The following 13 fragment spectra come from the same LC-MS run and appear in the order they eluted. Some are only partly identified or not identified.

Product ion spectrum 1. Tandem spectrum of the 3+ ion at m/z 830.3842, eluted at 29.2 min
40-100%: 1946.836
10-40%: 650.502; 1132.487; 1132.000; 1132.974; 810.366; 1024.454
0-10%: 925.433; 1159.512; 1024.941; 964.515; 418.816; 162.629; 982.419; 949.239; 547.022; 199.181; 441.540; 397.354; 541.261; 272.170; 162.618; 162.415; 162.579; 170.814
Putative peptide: ILGSATPDDTPQERPNSDRS[+79.9663]PR (45%); alternatively ILGSATPDDTPQERPNS[+79.9663]DRSPR (10%); alternatively ILGSATPDDT[+79.9663]PQERPNSDRSPR (5%)
Peaks accounted for (top candidate): a2 199.181, y2 272.170, y13++ 810.366, y17++ 1024.454, y20++ 1132.000, y16 1946.836

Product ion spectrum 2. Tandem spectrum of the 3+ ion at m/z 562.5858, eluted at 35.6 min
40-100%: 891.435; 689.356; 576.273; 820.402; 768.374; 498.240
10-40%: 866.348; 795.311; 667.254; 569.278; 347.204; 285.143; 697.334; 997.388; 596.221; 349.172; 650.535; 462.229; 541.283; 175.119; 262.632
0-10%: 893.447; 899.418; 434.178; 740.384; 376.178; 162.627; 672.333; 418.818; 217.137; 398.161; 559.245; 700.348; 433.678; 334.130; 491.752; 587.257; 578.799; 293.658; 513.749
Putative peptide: RTGS[+79.9663]NAQAMLNDTAR (55%); alternatively RT[+79.9663]GSNAQAMLNDTAR (40%)
Peaks accounted for (top candidate): y1 175.119, b6-H3PO4++ 285.143, b6++ 334.130, y3 347.204, b7-H3PO4++ 349.172, b7++ 398.161, b8++ 433.678, y4 462.229, b5-H3PO4 498.240, y5-NH3 559.245, b6-H3PO4 569.278, y5 576.273, b5 596.221, b6 667.254, y6-NH3 672.333, y6 689.356, b7-H3PO4 697.334, b8-H3PO4 768.374, b7 795.311, y7 820.402, b8 866.348, y8 891.435, b9-H3PO4 899.418, b9 997.388

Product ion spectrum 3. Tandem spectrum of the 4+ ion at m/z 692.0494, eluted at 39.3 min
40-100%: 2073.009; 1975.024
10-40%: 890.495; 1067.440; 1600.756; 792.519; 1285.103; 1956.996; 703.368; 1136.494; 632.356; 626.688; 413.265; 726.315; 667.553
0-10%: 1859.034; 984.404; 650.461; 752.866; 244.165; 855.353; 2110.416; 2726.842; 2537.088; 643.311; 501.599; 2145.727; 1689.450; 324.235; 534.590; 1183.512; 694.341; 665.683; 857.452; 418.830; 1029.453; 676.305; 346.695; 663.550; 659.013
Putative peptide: YRYQDEET[+79.9663]PPLEHS[+79.9663]PAHLAHSK (80%); alternatively YRYQDEET[+79.9663]PPLEHSPAHLAHS[+79.9663]K (10%)
Peaks accounted for (top candidate): y6++ 346.695, precursor-H3PO4++++ 667.553, y13-H3PO4++ 703.368, b5 726.315, b6 855.353, b7 984.404, b8-H3PO4 1067.440, y14 1600.756

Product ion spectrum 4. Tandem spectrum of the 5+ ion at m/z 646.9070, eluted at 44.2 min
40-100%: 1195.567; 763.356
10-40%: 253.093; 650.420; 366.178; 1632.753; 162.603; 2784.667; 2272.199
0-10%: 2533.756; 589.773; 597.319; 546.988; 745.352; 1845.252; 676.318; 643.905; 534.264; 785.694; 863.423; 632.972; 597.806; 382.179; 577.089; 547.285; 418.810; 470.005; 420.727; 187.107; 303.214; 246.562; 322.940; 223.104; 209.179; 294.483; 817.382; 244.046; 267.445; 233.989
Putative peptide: DHIVGYHEHDSLLDHKEEEALSEEDRK (90%)
Peaks accounted for: b2 253.093, y2 303.214, b3 366.178, y6++ 382.179, y4 547.285, b16+++ 632.972, y5 676.318, y6-H2O 745.352, y6 763.356, b20+++ 785.694

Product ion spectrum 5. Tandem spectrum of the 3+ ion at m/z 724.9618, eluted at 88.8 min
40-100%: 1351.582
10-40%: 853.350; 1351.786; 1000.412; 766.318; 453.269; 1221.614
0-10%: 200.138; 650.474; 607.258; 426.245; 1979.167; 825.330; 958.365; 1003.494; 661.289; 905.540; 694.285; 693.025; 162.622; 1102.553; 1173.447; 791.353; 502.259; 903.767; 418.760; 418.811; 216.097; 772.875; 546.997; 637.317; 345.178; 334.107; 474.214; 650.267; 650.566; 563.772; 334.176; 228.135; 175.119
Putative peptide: RS[+79.9663]SLTSMDSQFSGC[+57.0215]WESK (50%); alternatively RSS[+79.9663]LTSMDSQFSGC[+57.0215]WESK (40%)
Peaks accounted for (top candidate): internal SMD 334.107, y3-H2O 345.178, b4-H3PO4 426.245, b9-H3PO4++ 474.214, b5-H2O 607.258, b6-H2O 694.285, y6 766.318, y14++ 825.330, y7 853.350, b8 958.365, y8 1000.412, b10 1173.447

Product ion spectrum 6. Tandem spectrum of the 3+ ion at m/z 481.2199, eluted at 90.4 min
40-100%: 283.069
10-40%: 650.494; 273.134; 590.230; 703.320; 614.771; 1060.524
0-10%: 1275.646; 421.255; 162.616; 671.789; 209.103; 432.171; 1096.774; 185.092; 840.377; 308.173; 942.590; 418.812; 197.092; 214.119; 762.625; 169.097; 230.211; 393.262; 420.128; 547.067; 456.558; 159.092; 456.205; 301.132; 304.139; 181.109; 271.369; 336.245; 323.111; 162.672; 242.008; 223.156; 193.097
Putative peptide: VNWMAHIVAHPS[+79.9663] (99%)
Peaks accounted for: imm. W 159.092, internal AH-CO 181.109, y2-H3PO4 185.092, b2-NH3 197.092, internal AH 209.103, b2 214.119, internal NW-CO 273.134, y2 283.069, internal NW 301.132, internal VAH 308.173, y3 420.128, internal AHIV 421.255, internal NWM 432.171, y8++ 456.205, y5 590.230, y10++ 614.771, y11++ 671.789, y6 703.320, y7 840.377

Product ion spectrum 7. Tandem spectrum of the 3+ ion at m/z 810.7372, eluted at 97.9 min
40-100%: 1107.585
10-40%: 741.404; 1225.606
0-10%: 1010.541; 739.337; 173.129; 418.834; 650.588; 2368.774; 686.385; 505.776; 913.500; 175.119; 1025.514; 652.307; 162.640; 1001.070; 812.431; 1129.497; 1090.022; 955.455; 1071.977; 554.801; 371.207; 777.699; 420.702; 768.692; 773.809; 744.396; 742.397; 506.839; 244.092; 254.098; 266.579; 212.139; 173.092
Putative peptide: SIATGKQPS[+79.9663]MEIPPTAPPQPFR (85%)
Peaks accounted for: internal AT 173.092, a2 173.129, y1 175.119, y6++ 371.207, y9++ 505.776, b7 686.385, y6 741.404, y7 812.431, y8 913.500, y9 1010.541, y10 1107.585, b12-H3PO4 1225.606

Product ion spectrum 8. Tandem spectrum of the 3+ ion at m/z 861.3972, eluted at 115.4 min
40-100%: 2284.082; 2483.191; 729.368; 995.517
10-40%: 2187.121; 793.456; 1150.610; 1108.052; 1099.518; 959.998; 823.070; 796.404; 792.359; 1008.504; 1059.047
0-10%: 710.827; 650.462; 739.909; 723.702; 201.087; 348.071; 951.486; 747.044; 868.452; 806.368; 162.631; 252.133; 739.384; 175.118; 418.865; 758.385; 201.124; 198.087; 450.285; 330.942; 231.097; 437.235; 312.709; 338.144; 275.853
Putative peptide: LSS[+79.9663]QAS[+79.9663]LEEAKQDELTEIFKR (85%)
Peaks accounted for: y1 175.118, b2 201.124, y3 450.285, y6 793.456, y14++ 868.452, y16++ 1008.504, y18-H3PO4++ 1059.047, y18-NH3++ 1099.518, y18++ 1108.052, y9 1150.610, y19-H3PO4 2284.082

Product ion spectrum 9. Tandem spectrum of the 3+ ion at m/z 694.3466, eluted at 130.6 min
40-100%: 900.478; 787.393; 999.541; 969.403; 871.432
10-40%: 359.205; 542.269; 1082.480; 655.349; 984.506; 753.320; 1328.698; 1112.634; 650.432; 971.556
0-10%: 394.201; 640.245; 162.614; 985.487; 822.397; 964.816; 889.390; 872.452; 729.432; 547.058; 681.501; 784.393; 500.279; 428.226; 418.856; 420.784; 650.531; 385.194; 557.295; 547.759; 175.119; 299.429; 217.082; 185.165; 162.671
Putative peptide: TRTGLEELVLSEINS[+79.9663]PSR (95%)
Peaks accounted for: y1 175.119, internal SE 217.082, b3 359.205, b7-H2O++ 385.194, b7++ 394.201, y4-H3PO4 428.226, b9++ 500.279, y5-H3PO4 542.269, y5 640.245, y6-H3PO4 655.349, y6 753.320, y7-H3PO4 784.393, b7 787.393, y8-H3PO4 871.432, b8 900.478, y8 969.403, a9 971.556, y9-H3PO4 984.506, b9 999.541, y9 1082.480, b10 1112.634, b12 1328.698

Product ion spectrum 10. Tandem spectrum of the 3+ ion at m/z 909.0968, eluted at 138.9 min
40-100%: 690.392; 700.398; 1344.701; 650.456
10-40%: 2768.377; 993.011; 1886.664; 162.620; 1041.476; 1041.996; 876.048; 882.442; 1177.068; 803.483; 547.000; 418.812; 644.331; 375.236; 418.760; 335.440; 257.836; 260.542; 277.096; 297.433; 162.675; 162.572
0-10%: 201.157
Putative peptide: DKESAISLC[+57.0215]DFDLRPPT[+79.9663]PIDLSR (45%); alternatively DKESAIS[+79.9663]LC[+57.0215]DFDLRPPTPIDLSR (15%)
Peaks accounted for (top candidate): y3 375.236, b6 644.331, y6 700.398, y17++ 1041.476, y20++ 1177.068, y11 1344.701

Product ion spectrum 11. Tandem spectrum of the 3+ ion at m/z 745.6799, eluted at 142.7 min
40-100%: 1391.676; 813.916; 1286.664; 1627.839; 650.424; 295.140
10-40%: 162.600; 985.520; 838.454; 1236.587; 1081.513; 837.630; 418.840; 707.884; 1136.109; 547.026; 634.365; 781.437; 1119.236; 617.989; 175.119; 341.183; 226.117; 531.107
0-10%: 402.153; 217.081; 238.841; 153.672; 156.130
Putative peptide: SES[+79.9663]PQPDKPGFFGFGFVGVR (90%)
Peaks accounted for: y1 175.119, b2 217.081, internal PDK 341.183, y17+++ 617.989, y6 634.365, y13++ 707.884, y7 781.437, y15++ 813.916, y8 838.454, y9 985.520, y12 1286.664

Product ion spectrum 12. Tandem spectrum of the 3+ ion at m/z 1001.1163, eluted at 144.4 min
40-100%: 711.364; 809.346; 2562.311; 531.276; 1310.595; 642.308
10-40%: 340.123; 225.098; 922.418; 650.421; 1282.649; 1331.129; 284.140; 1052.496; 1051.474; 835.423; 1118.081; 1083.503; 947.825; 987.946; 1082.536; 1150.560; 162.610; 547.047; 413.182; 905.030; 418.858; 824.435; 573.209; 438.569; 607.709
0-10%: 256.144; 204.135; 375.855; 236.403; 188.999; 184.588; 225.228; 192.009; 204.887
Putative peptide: SKDLYDLSEVC[+57.0215]PWEVEELPT[+79.9663]PTEGK (90%)
Peaks accounted for: y2 204.135, internal PW-CO 256.144, internal PW 284.140, internal PWE 413.182, y5 531.276, internal C[+57.0215]PWE 573.209, y7-H3PO4 711.364, y7 809.346, y8-H3PO4 824.435, b7 835.423, y8 922.418, b9 1051.474, y10-H3PO4 1082.536, b10 1150.560, b11 1310.595

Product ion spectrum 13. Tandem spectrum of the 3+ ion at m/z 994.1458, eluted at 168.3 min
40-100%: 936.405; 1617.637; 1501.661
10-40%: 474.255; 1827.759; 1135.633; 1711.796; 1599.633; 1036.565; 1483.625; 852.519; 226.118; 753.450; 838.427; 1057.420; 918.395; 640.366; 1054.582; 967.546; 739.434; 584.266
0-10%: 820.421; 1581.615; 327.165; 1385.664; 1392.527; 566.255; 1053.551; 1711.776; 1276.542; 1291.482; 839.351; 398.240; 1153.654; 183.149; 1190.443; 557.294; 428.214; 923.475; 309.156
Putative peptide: IQGVLELVDSIPLPQSTSS[+79.9663]PPST[+79.9663]PTEK (60%); alternatively IQGVLELVDSIPLPQSTS[+79.9663]SPPST[+79.9663]PTEK (20%)
Peaks accounted for (top candidate): b4 398.240, y4 474.255, y5-H3PO4 557.294, b6 640.366, b7 753.450, y8-H3PO4 838.427, y7 839.351, b8 852.519, y8-H2O 918.395, y8 936.405, b9 967.546, b10-H2O 1036.565, b10 1054.582, y10 1190.443, y11 1291.482

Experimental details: Taxon: Carassius carassius. Sample conditions: material: brain; extract: phosphopeptides (TiO2 enrichment). Enzyme used for proteolysis: trypsin. Source instrument: Q Exactive.